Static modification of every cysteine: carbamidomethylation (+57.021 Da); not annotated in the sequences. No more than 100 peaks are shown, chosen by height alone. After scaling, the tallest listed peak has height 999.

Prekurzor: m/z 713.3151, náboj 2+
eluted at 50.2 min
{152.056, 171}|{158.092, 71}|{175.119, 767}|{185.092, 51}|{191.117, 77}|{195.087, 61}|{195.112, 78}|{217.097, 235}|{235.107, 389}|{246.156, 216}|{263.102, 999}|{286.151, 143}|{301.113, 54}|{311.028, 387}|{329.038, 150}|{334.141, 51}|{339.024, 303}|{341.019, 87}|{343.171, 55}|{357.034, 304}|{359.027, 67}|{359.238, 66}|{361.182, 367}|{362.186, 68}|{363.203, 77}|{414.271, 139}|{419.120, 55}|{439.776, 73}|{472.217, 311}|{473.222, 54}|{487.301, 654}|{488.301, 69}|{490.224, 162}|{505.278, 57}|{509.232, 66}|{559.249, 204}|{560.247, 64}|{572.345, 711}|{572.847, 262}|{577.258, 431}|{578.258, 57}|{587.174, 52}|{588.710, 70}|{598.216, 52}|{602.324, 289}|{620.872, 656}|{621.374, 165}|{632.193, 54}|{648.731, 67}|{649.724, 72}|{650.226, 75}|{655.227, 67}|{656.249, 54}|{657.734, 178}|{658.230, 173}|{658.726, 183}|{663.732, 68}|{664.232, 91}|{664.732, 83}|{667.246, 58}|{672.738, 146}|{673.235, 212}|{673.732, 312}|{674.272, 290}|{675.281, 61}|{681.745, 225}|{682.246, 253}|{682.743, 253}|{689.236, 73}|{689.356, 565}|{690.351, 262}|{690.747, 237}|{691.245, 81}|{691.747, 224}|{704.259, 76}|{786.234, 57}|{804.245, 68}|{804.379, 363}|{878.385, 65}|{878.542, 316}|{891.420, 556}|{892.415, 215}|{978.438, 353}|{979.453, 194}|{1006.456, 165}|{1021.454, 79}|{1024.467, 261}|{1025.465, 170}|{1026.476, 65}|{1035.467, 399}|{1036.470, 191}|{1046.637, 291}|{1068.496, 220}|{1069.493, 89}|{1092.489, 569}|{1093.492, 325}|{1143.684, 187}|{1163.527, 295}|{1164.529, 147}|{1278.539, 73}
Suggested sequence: FDAGGSSDSDGAIAR - 99%
Mods: none | Molecular formula: C57H88N18O25 | Monoisotopic mass: 1424.6168 Da | Share of listed intensity explained: 38% | Protein match: PKD domain protein (SPO0571, Q5LVX4) | Protein positions: 1294-1308 | Measured neutral mass: 1424.616 Da
Peak labels: 158.092: y1-17; 175.119: y1; 235.107: a2; 246.156: y2; 263.102: b2; 301.113: internal-DAGG; 334.141: b3; 359.238: y3; 487.301: y5; 488.301: y5 iso1; 509.232: y11-18(2+); 602.324: y6; 689.356: y7; 804.379: y8; 891.420: y9; 892.415: y9 iso1; 978.438: y10; 1035.467: y11; 1036.470: y11 iso1; 1092.489: y12; 1093.492: y12 iso1; 1163.527: y13; 1164.529: y13 iso1; 1278.539: y14

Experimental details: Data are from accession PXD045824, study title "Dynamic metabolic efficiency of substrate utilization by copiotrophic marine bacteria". Organisms in this study: Alteromonas macleodii and Ruegeria pomeroyi DSS-3. Cleaved with trypsin. Mass spectrometer: Orbitrap Fusion.